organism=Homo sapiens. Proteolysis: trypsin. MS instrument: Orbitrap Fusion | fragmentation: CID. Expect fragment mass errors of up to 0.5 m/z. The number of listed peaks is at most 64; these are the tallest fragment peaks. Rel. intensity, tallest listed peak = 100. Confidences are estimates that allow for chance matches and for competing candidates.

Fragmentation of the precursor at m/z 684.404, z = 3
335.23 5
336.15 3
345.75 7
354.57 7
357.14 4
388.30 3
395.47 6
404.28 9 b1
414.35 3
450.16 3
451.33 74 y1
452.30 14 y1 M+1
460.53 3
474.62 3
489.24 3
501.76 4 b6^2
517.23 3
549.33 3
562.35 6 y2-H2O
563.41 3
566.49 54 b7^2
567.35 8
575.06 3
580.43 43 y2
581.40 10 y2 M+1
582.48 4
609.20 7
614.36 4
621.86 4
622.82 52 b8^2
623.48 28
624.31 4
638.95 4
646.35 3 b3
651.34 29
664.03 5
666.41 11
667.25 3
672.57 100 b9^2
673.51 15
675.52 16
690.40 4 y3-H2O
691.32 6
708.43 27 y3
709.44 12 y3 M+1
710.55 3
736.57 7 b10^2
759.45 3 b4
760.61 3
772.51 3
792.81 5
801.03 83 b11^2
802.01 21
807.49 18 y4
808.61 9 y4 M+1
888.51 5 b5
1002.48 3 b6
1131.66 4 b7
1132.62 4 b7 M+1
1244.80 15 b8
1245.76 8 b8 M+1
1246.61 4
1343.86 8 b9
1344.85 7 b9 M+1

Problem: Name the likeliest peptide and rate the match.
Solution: [+304.2071]-VEILENEIVQEK[+304.2071]
Confidence: confident

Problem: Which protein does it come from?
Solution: Girdin (CCDC88A, Q3V6T2), residues 507 to 518.